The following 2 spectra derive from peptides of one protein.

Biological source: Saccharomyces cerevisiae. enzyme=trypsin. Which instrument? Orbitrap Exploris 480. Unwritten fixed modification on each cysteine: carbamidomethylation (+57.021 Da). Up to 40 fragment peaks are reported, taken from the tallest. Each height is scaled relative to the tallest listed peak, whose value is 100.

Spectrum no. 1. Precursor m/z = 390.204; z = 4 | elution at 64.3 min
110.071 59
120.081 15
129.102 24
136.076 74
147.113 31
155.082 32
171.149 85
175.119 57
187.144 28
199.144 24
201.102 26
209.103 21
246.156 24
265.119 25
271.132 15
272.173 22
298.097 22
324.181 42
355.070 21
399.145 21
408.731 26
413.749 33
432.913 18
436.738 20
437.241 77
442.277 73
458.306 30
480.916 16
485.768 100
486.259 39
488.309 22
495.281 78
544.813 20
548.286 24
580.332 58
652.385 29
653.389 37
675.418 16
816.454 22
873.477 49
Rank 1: TCHAVYLRDPVAR - very high, 99%
Assigned peaks:
* 175.119 = y1
* 246.156 = y2
* 442.277 = y4
* 413.749 = y7^2
* 495.281 = y8^2
* 544.813 = y9^2
* 580.332 = y10^2
* 432.913 = y11^3
* 486.259 = y12^3
* 399.145 = b3
* 548.286 = int. YLRD
* 110.071 = immonium H
* 136.076 = immonium Y

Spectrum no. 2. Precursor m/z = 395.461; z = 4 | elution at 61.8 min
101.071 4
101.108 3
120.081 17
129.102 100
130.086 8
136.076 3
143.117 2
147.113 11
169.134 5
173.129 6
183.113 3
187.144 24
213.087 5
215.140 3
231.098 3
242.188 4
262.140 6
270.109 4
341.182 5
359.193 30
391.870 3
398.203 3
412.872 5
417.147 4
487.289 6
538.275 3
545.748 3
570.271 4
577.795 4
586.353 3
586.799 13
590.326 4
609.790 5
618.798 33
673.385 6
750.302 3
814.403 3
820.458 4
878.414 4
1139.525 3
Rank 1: TLKPGDM(ox)FSVKPDK - very high, 98%
Assigned peaks:
* 147.113 = y1
* 262.140 = y2
* 359.193 = y3
* 487.289 = y4
* 586.353 = y5
* 673.385 = y6
* 820.458 = y7
* 1139.525 = y10
* 570.271 = y10^2
* 618.798 = y11^2
* 412.872 = y11^3
* 215.140 = b2
* 129.102 = y1-18
* 130.086 = y1-17
* 341.182 = y3-18
* 538.275 = y10-64^2
* 586.799 = y11-64^2
* 609.790 = y11-18^2
* 187.144 = a2
* 213.087 = int. PD
* 242.188 = int. LK
* 270.109 = int. PGD
* 398.203 = int. KPGD
* 417.147 = int. PGDM(ox)
* 101.108 = immonium K
* 120.081 = immonium F

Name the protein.
Small ribosomal subunit protein uS4m (NAM9, P27929).

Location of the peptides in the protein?
TLKPGDMFSVKPDK (143-156), TCHAVYLRDPVAR (447-459).

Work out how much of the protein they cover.
Residues covered: 27; residues in the protein: 486; coverage: 6%.